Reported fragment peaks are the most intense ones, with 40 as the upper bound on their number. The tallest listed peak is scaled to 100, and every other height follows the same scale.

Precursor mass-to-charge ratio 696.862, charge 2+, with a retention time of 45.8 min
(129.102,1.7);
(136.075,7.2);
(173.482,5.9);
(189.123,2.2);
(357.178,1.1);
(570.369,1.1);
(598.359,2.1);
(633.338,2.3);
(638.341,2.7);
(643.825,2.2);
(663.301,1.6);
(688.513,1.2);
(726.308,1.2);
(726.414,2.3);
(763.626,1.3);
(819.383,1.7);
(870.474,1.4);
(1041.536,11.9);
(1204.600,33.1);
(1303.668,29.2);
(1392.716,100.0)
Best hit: KLDQIQSGGNYVA
How sure: 99%
Also possible: -
Intensity explained: 90%; Bonds covered: 6 of 12
Peak annotations: immonium Y = 136.08, y2 = 189.12, internal-LDQ = 357.18, b5 = 598.36, b12-NH3 2+ = 643.83, b6 = 726.41, b8 = 870.47, b10 = 1041.54, b11 = 1204.60, b12 = 1303.67, p = 1392.72

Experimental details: The biological source of the sample is Homo sapiens. Conditions of this sample: run type: fraction series; strain: SK-N-MC expressing HLA-A*02:01; material: cells; health: Ewing sarcoma; treatment: untreated; extract: HLA class I peptides (bb7.2 immunoprecipitation); fraction: 4. Digestion: none; peptides measured without protease treatment. The instrument in this experiment was Orbitrap Fusion.